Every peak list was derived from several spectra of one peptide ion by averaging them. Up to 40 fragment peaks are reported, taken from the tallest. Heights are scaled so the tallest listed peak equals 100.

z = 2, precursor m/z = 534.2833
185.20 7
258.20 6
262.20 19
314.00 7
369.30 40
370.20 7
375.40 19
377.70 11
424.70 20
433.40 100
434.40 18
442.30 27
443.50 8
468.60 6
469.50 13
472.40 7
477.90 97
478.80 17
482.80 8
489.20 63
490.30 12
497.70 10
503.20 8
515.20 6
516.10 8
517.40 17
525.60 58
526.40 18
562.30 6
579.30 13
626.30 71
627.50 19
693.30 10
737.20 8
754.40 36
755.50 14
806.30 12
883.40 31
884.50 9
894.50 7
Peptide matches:
#1 IAEQHNISR [0.99]
Monoisotopic mass: 1066.5520 Da
Protein: ECA polysaccharide chain length modulation protein (wzzE, P0AG00)
Order not fixed by the main ion series: S8-R9
Annotated peaks:
- y2, 262.20
- y3, 375.40
- y4, 489.20
- y5, 626.30
- y6, 754.40
- y6^2+, 377.70
- y7, 883.40
- y8^2+, 477.90
- b2, 185.20
- b5, 579.30
- b6, 693.30
- b7, 806.30
- y7-H2O^2+, 433.40
- b5-NH3, 562.30
- b4 or y7^2+, 442.30
- p-H2O^2+, 525.60
- y4 M+1, 490.30
- y6 M+1, 755.50
- y7 M+1, 884.50

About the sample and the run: The sample material stems from Escherichia coli. Fragmentation used: CID. Fragment masses are of low resolution, good to about 0.5 m/z.